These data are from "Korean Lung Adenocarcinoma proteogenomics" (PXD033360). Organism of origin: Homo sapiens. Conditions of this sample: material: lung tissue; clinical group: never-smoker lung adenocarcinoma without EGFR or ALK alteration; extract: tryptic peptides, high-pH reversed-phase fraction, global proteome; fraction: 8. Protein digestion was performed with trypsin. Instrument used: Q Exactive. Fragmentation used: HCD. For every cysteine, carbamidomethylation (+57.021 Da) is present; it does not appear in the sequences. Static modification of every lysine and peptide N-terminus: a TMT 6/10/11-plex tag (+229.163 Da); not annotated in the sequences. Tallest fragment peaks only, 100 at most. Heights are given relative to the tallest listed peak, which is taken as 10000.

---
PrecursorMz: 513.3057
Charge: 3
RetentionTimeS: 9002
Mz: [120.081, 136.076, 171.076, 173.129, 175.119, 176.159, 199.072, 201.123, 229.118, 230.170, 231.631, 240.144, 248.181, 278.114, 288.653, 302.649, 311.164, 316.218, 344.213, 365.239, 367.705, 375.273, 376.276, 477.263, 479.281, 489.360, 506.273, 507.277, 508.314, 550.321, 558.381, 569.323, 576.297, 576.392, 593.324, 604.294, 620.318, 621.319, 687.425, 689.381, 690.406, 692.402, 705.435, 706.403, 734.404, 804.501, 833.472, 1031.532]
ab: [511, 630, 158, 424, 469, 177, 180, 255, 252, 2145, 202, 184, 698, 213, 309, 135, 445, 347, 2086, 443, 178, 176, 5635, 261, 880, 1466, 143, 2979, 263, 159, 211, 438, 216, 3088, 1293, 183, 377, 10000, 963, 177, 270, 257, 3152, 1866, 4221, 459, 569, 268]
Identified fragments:
m/z 376.28: y1 +K
m/z 489.36: y2 +L
m/z 576.39: y3 +S
m/z 705.44: y4 +E
m/z 804.50: y5 +V
m/z 344.21: b1 +N
m/z 507.28: b2 +Y
m/z 621.32: b3 +N
m/z 734.40: b4 +L
m/z 833.47: b5 +V
m/z 558.38: y3-H2O
m/z 687.43: y4-H2O
m/z 604.29: b3-NH3
m/z 1031.53: b7-H2O
m/z 316.22: a1
m/z 479.28: a2
m/z 593.32: a3
m/z 173.13: int(SL-CO)
m/z 201.12: int(SL)
m/z 229.12: int(VE)
m/z 278.11: int(YN)
m/z 136.08: imm(Y)
m/z 230.17: intact tag
Sequence: NYNLVESLK, 0.99
Modifications: only the fixed ones
Explained intensity: 83%
Taxon: Homo sapiens
Precursor neutral mass: 1536.895 Da